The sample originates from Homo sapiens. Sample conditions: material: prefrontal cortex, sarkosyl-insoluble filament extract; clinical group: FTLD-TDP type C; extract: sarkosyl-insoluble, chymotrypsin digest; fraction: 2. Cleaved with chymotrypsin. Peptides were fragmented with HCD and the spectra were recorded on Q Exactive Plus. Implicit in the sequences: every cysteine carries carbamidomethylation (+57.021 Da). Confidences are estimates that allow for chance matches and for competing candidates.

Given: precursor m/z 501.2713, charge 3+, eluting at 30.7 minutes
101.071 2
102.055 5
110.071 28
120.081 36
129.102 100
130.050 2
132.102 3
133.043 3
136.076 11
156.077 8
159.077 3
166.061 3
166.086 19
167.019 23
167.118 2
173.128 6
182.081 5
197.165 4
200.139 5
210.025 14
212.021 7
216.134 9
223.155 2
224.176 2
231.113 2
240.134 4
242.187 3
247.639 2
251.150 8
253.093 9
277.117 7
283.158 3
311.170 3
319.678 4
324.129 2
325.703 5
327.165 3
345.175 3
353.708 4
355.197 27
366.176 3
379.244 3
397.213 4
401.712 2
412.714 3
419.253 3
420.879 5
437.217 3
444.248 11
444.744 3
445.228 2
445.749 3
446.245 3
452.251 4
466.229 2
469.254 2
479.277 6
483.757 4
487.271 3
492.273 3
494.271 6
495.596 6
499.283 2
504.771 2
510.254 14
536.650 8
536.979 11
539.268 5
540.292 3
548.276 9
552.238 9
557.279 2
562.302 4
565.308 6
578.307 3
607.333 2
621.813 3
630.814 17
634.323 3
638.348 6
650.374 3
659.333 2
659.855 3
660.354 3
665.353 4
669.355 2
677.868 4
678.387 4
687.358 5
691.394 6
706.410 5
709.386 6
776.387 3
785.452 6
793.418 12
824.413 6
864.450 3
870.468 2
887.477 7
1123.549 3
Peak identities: 166.09: y1 +F; 510.25: y4 +SKE; 638.35: y5 +K; 319.68: y5 2+; 709.39: y6 +A; 355.20: y6 2+; 824.41: y7 +D; 412.71: y7 2+; 469.25: y8 2+ +L; 504.77: y9 2+ +A; 630.81: y11 2+ +HD; 420.88: y11 3+; 687.36: y12 2+ +L; 242.19: b2 +KL; 379.24: b3 +H; 494.27: b4 +D; 247.64: b4 2+; 565.31: b5 +A; 283.16: b5 2+; 678.39: b6 +L; 793.42: b7 +D; 397.21: b7 2+; 864.45: b8 +A; 540.29: b10 2+ +KS; 277.12: y2-H2O; 621.81: y11-H2O 2+; 224.18: b2-H2O; 548.28: b5-NH3; 776.39: b7-NH3; 659.86: b12-H2O 2+; 660.35: b12-NH3 2+; 495.60: prec-NH3 3+; 324.13: HDA internal; 327.17: SKE-H2O internal; 345.18: SKE internal; 366.18: LHD internal; 102.06: Imm-E; 110.07: Imm-H; 120.08: Imm-F
Match: KLHDALDAKSKEF
Confidence in the match: 0.99
PTMs: none
Chemical formula: C67H108N18O21
Theoretical neutral mass: 1500.7936 Da
Error: -1.0 ppm
Explained intensity: 42%
Protein match: Fumarate hydratase, mitochondrial (FH, P07954)
Residues: 213-225
Peptide ends: one end was not made by the enzyme
Order taken from the database: K11-E12